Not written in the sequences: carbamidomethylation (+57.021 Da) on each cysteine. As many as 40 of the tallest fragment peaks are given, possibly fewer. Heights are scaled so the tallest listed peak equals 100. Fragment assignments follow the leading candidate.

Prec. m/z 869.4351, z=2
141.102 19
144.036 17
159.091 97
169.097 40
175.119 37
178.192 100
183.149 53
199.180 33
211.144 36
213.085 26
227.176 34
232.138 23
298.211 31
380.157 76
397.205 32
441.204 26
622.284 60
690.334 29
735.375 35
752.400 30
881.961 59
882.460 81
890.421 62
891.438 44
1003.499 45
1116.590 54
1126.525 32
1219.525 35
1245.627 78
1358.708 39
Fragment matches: [(175.119, "y1 +R"), (232.138, "y2 +G"), (690.334, "y6"), (890.421, "y8 +AE"), (1003.499, "y9 +L"), (1116.590, "y10 +L"), (1245.627, "y11 +E"), (1358.708, "y12 +L"), (380.157, "b3 +(ac)-AEH"), (622.284, "b5 +LE"), (735.375, "b6 +L"), (298.211, "int. LLA")]
Call: (ac)-AEHLELLAEMPMVGR (confidence 99%)
Formula: C75H124N20O23S2
Error: -1.9 ppm
Explained intensity: 42%
Protein's organism: Homo sapiens

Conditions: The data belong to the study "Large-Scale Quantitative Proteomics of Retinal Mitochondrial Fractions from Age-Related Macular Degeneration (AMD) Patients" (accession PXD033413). The sample was sourced from Homo sapiens. Digested with trypsin. Tandem mass spectra were obtained on Orbitrap Fusion Lumos.